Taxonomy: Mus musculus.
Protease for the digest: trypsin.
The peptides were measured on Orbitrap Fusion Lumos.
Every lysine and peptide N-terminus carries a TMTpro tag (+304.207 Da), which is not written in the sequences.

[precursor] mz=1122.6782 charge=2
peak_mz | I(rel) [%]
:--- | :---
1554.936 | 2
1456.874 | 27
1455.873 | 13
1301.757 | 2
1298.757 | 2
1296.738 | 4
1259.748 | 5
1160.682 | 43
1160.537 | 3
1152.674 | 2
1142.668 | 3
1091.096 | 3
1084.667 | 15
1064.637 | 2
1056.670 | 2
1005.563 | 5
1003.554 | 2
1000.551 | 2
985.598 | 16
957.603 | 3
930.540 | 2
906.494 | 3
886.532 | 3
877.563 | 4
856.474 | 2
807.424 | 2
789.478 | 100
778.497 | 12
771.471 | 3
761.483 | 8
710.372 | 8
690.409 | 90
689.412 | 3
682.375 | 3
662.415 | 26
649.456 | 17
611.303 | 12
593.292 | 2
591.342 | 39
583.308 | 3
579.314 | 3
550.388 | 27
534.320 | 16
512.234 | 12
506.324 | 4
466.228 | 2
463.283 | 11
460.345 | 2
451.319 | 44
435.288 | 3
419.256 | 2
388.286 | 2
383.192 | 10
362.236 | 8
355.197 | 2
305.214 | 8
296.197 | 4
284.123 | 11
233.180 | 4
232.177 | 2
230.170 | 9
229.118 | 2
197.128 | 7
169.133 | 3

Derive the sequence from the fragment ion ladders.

The precursor at m/z 1122.6782 with charge 2+ has a neutral mass of 2243.342 Da.

For the y series, read from the C-terminus and start from water plus a proton (19.018):
y1 451.319: +432.301 = K(+304.21)
y2 550.388: +99.069 = V
y3 649.456: +99.068 = V
y4 778.497: +129.041 = E
y5 877.563: +99.066 = V
y(n) 1160.682: +283.119 = maybe P + W; order not shown
y(n) 1259.748: +99.066 = V
y(n) 1455.873: +196.125 = maybe P + V; order not shown
y(n) 1554.936: +99.063 = V
Taking the last y ion from MH+ leaves 689.41 = residues not identified by this step

b series read N-terminus first; origin at a proton (1.007):
b1 362.236: +361.229 = G with the terminal +304.21
b2 463.283: +101.047 = T
b3 534.320: +71.037 = A
b4 591.342: +57.022 = G
b5 690.409: +99.067 = V
b6 789.478: +99.069 = V
b7 886.532: +97.054 = P
b8 985.598: +99.066 = V
b9 1084.667: +99.069 = V

So far the sequence reads GTAGVVPVV[283.119 Da]VEVVK, with masses in place of the unread parts.

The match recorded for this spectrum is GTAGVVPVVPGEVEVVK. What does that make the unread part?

The gap of 283.119 is PGE, calculated 283.117.
The peptide's calculated mass is 2243.339 Da.

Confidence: 0.99
Explained peaks: 451.319 y1+; 550.388 y2+; 649.456 y3+; 778.497 y4+; 877.563 y5+; 1160.682 y8+; 1259.748 y9+; 1455.873 y11+; 1554.936 y12+; 362.236 b1+; 463.283 b2+; 534.320 b3+; 591.342 b4+; 690.409 b5+; 789.478 b6+; 886.532 b7+; 985.598 b8+; 1084.667 b9+; 1142.668 y8-H2O+; 771.471 b6-H2O+; 435.288 a2+; 506.324 a3+; 662.415 a5+; 761.483 a6+; 957.603 a8+; 1056.670 a9+; 169.133 int. VP-CO; 197.128 int. VP; 229.118 int. EV; 284.123 int. PGE; 296.197 int. VVP; 383.192 int. VPGE; 512.234 int. PGEVE; 579.314 int. PVVPGE; 611.303 int. PGEVEV; 305.214 cleaved tag